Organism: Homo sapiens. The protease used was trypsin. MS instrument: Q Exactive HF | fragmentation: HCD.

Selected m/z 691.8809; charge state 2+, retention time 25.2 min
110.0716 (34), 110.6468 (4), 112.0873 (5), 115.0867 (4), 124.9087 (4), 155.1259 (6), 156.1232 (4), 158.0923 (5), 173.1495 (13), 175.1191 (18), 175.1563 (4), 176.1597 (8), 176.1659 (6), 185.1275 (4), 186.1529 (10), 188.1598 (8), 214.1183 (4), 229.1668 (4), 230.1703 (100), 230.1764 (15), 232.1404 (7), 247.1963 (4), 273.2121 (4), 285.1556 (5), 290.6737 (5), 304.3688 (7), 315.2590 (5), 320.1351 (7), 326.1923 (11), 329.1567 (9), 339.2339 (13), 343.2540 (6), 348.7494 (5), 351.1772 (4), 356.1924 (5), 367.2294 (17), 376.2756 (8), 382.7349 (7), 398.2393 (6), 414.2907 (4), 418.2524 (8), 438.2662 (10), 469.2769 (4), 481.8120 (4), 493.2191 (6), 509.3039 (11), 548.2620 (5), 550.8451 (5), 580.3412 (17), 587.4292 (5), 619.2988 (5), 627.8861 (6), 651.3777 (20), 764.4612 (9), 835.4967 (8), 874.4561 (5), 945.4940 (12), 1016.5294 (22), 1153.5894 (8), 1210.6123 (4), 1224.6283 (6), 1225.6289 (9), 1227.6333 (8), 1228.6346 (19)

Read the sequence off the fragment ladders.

With m/z 691.8809 and charge 2+, the precursor has a neutral mass of 1381.747 Da.

With water plus a proton (19.018) as the starting point, the y ladder from the C-terminus reads:
y1 175.1191: +156.1013 = R
y2 232.1404: +57.0213 = G
y 548.2620: +316.1216 = possibly C(+57.02) + R (order not shown)
y 619.2988: +71.0368 = A
y 874.4561: +255.1573 = possibly R + V (order not shown)
y 945.4940: +71.0379 = A
y 1016.5294: +71.0354 = A
Whole peptide (MH+) minus the last y ion: 366.23 = H with the terminal +229.16

b ions in order from the N-terminus, measured from a proton (1.007):
b1 367.2294: +366.2221 = H with the terminal +229.16
b2 438.2662: +71.0368 = A
b3 509.3039: +71.0377 = A
b4 580.3412: +71.0373 = A
b5 651.3777: +71.0365 = A
b6 764.4612: +113.0835 = L/I
b7 835.4967: +71.0355 = A

These singly charged ions give only part of the sequence: (tmt)-HAAAALA(316.1216 Da)GR. I and L are not distinguished.

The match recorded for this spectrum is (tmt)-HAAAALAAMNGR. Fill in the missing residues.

316.1216 Da is AMN, whose residues add up to 316.121.
Peptide mass: 1381.745 Da (calculated).

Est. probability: 99%
Explained peaks:
  110.0716 imm. H
  112.0873 imm. R-NH3
  158.0923 y1-NH3
  175.1191 y1
  214.1183 internal AAA
  230.1703 cleaved tag
  232.1404 y2
  285.1556 internal AAAA
  329.1567 y3-NH3
  339.2339 a1
  367.2294 b1
  382.7349 b6^2
  418.2524 b7^2
  438.2662 b2
  509.3039 b3
  548.2620 y5
  580.3412 b4
  619.2988 y6
  651.3777 b5
  764.4612 b6
  835.4967 b7
  874.4561 y9
  945.4940 y10
  1016.5294 y11